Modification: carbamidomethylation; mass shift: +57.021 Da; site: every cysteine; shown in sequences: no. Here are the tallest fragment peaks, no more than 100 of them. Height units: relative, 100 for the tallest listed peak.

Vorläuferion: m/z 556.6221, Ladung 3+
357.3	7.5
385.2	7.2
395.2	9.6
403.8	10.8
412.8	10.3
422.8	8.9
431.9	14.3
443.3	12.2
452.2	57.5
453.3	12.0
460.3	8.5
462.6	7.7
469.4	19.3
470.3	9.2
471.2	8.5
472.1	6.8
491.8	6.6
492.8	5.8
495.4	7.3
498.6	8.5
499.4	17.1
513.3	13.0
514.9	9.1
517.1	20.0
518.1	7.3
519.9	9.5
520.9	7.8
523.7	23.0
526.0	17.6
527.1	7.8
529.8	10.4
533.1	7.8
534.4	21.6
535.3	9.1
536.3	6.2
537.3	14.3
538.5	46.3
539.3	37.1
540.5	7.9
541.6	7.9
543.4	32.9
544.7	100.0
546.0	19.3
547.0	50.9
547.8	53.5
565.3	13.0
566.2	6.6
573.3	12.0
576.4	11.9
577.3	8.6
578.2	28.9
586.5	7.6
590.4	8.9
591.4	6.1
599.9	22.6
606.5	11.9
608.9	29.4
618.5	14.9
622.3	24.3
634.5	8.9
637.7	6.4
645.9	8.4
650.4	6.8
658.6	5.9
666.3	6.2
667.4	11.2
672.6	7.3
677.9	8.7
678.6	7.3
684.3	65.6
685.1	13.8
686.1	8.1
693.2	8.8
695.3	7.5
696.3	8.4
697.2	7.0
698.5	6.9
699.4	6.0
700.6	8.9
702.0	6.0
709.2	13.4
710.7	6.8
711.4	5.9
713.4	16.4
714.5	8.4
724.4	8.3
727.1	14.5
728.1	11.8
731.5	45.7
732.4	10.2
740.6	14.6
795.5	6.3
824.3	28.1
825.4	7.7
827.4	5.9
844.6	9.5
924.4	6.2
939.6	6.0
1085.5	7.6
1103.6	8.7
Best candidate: STNTLTIIDSGIGM(ox)TK 0.99
Modifications: oxidation on M14
Elemental formula: C69H122N18O27S
Calculated monoisotopic mass: 1666.8448 Da
Order taken from the database: S1-T2, N3-L5, M14-K16
Fragment matches:
m/z 395.2: y3
m/z 412.8: y8^2
m/z 422.8: b8^2
m/z 452.2: y4
m/z 453.3: y4 13C
m/z 469.4: y9^2
m/z 523.7: b10^2
m/z 526.0: y10^2
m/z 543.4: b11-18^2
m/z 565.3: y5
m/z 576.4: y11^2
m/z 608.9: b12^2
m/z 622.3: y6
m/z 709.2: y7
m/z 713.4: b7-18
m/z 714.5: b7-18 13C
m/z 731.5: b7
m/z 732.4: b7 13C
m/z 740.6: y14^2
m/z 824.3: y8
m/z 825.4: y8 13C
m/z 844.6: b8
m/z 1085.5: b11-18
m/z 1103.6: b11

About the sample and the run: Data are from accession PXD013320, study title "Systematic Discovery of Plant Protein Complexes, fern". The sample derives from Ceratopteris richardii. Protease for the digest: trypsin. Data were collected on Orbitrap Fusion. MS2 resolution: low (0.5 m/z tolerance).